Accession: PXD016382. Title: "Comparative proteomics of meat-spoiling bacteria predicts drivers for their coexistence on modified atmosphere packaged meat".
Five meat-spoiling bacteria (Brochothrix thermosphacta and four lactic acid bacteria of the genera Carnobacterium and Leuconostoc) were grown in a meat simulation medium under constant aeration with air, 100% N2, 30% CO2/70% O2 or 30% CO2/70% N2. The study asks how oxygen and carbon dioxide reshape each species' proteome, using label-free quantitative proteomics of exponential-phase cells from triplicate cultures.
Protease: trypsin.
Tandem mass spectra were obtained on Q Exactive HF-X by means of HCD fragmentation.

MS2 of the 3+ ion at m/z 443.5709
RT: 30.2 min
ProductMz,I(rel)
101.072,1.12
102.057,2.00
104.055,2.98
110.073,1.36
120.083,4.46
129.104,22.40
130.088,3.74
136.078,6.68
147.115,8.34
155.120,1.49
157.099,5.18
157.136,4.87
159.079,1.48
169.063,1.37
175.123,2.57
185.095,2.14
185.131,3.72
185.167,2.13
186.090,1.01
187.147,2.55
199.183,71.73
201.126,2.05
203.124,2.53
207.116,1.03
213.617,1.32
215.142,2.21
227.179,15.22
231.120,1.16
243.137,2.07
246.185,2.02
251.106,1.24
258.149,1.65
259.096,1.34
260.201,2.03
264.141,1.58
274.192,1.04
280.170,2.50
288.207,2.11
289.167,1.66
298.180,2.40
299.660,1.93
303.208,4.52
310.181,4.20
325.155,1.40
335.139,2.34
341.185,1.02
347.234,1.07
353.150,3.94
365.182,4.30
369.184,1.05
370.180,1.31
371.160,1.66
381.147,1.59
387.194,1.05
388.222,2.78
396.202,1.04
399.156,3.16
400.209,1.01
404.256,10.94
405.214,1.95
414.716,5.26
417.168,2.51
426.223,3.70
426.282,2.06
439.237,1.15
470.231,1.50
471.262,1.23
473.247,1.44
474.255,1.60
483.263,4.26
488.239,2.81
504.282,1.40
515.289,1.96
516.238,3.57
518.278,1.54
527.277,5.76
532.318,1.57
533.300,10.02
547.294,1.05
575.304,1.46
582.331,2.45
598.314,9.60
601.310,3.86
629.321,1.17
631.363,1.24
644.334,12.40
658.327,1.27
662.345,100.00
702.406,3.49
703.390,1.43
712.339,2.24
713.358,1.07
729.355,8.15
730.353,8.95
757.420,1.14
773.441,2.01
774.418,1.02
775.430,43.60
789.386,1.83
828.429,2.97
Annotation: 101.07 a(1), 104.06 Imm-M, 110.07 Imm-H, 169.06 b(2)-NH3, 175.12 y(1), 186.09 b(2), 213.62 y(3)++, 264.14 y(4)++, 289.17 y(2), 299.66 y(5)++, 365.18 y(6)++, 370.18 b(4)-H2O, 371.16 b(4)-NH3, 414.72 y(7)++, 426.22 y(3), 471.26 y(8)++, 483.26 b(5)-H2O, 527.28 y(4), 582.33 b(6)-H2O, 598.31 y(5), 712.34 y(6)-NH3, 729.36 y(6), 828.43 y(7)
Hits: {"QGTTIVMATHNR": "90%"}
Molecular formula: C54H93N19O18S; Calculated mass: 1327.6667 Da; Intensity explained: 13%; Bonds covered: 9 of 11; Taxon: Brochothrix thermosphacta; Precursor neutral mass: 1327.691 Da; Order not shown by the fragments: Q1-G2
Further peaks fit a co-eluting peptide: LAAIAHYK/2 at m/z 443.77, with 147.12 y(1), 185.13 b(2), 310.18 y(2), 518.28 y(4), 631.36 y(5), 702.41 y(6), 773.44 y(7)